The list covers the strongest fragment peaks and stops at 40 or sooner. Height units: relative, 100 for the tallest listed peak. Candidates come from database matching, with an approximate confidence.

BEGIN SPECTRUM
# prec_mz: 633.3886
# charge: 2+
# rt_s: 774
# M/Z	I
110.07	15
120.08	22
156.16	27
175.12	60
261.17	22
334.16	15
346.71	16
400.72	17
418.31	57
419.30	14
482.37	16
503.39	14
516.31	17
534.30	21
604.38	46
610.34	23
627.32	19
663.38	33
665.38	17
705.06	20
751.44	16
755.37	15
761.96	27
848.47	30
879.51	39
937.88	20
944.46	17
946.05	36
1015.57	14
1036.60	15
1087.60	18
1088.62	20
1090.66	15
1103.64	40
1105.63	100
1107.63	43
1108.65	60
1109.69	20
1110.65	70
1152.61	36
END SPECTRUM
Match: (tmtpro)-LWFQVLR
Assignment confidence: near certain, 98%
PTMs: a TMTpro tag on the N-terminus; Formula: C56[13C]7H97N13[15N]2O12; Error: +0.8 ppm; Matched intensity: 24%; Bond coverage: 5 of 6; Protein's organism: Homo sapiens; Order not shown by the fragments: V5-L6
Matched peaks: 175.12 -> y1 | 848.47 -> y6 | 418.31 -> b1 | 604.38 -> b2 | 751.44 -> b3 | 879.51 -> b4 | 120.08 -> immonium F

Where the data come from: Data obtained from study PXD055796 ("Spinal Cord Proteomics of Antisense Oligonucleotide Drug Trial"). The sample under study is from Homo sapiens. Conditions of this sample: run type: fraction series; material: spinal cord tissue; extract: high-pH reversed-phase peptide fraction; fraction: 49. The digesting enzyme was trypsin. The instrument was Orbitrap Astral, and the fragmentation method was HCD.